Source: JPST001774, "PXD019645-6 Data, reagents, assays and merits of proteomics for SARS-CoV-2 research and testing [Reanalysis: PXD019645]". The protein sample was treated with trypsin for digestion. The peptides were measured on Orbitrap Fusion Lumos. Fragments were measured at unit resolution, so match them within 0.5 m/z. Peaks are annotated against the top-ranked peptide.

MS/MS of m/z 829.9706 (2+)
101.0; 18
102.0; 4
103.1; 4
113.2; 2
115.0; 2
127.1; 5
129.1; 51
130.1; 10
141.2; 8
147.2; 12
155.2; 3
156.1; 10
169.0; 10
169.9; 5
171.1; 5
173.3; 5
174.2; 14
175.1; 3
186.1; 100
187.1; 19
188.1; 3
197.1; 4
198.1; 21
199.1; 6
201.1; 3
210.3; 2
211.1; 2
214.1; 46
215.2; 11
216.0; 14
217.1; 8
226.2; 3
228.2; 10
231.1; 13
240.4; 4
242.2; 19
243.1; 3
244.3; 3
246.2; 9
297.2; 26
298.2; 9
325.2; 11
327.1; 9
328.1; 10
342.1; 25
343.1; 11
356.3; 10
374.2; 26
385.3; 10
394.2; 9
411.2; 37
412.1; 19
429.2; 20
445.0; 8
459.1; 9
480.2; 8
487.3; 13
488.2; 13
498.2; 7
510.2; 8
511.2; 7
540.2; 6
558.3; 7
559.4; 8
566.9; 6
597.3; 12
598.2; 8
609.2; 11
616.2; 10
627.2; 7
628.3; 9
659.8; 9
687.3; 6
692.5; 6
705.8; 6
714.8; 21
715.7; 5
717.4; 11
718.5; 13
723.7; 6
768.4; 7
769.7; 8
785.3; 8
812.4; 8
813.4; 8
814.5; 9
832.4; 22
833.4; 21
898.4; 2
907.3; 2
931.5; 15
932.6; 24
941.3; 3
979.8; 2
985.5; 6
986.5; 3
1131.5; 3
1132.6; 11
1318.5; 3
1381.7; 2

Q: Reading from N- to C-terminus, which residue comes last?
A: Lysine, symbol K.

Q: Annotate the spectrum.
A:
- 147.2: y1 +K
- 246.2: y2 +V
- 374.2: y3 +K
- 487.3: y4 +L
- 717.4: y6 +TE
- 832.4: y7 +D
- 931.5: y8 +V
- 214.1: b2 +NV
- 342.1: b3 +Q
- 429.2: b4 +S
- 129.1: y1-H2O
- 228.2: y2-H2O
- 356.3: y3-H2O
- 814.5: y7-H2O
- 197.1: b2-NH3
- 325.2: b3-NH3
- 411.2: b4-H2O
- 510.2: b5-H2O
- 597.3: b6-H2O
- 186.1: a2

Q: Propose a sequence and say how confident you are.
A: NVQSVSIVDTELKVK - 0.99

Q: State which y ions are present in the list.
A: y1, y2, y3, y4, y6, y7 and y8.

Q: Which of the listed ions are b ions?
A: b2, b3 and b4.

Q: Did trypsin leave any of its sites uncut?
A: missed=1; after K13.

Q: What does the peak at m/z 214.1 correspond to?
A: m/z 214.1: b2, the first 2 residues (NV), charge 1+.